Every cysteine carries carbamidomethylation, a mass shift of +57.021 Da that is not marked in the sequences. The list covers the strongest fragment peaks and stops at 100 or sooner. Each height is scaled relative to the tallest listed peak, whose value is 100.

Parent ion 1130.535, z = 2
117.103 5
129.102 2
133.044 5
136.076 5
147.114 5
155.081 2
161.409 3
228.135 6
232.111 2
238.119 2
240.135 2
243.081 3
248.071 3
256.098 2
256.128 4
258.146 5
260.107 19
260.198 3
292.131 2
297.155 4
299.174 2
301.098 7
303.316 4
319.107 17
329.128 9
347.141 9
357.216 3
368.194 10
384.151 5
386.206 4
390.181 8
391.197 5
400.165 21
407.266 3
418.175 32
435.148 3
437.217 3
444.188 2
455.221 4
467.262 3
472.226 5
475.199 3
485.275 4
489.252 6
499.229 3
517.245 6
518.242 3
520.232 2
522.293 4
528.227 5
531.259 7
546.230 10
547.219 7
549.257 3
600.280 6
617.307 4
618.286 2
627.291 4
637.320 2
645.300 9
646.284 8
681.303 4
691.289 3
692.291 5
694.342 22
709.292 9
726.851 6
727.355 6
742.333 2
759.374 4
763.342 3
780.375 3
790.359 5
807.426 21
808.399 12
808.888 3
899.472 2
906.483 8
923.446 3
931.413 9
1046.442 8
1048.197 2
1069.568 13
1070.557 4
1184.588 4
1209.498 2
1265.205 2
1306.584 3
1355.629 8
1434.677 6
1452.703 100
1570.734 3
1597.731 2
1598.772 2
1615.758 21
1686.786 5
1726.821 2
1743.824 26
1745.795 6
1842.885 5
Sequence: VCSAVGAYPGNDYVLGDDFLK
Est. probability: 0.99
Mods: only the fixed ones; Chemical formula: C101H150N24O33S; Monoisotopic mass: 2259.0518 Da; Share of listed intensity explained: 72%; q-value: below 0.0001; Precursor neutral mass: 2259.055 Da; Order not shown by the fragments: V1-C2, G10-N11
Ion assignments: y1 = 147.114; y2 = 260.198; y3 = 407.266; y4 = 522.293; y5 = 637.320; y6 = 694.342; y7 = 807.426; y8 = 906.483; y9 = 1069.568; y10 = 1184.588; y12 = 1355.629; y13 = 1452.703; y13^2+ = 726.851; y14 = 1615.758; y14^2+ = 808.399; y15 = 1686.786; y16 = 1743.824; y17 = 1842.885; b2 = 260.107; b3 = 347.141; b4 = 418.175; b5 = 517.245; b7 = 645.300; y1-18 = 129.102; y13-18 = 1434.677; y14-18 = 1597.731; y16-17 = 1726.821; b3-18 = 329.128; b4-18 = 400.165; b5-18 = 499.229; b7-18 = 627.291; b8-18 = 790.359; a2 = 232.111; a4 = 390.181; a5 = 489.252; a7 = 617.307; int(PG) = 155.081; int(AVG) = 228.135; int(SAV-18) = 240.135; int(CS) = 248.071; int(SAV) = 258.146; int(GAY) = 292.131; int(AVGA) = 299.174; int(CSA-18) = 301.098; int(CSA) = 319.107; int(PGND) = 384.151; int(VGAY) = 391.197; int(PGNDY) = 547.219; int(PGNDYV) = 646.284; imm(C(cam)) = 133.044; imm(Y) = 136.076; y13^2+ 13C = 727.355

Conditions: Peptides were generated by digestion with trypsin. Fragmentation mode: HCD.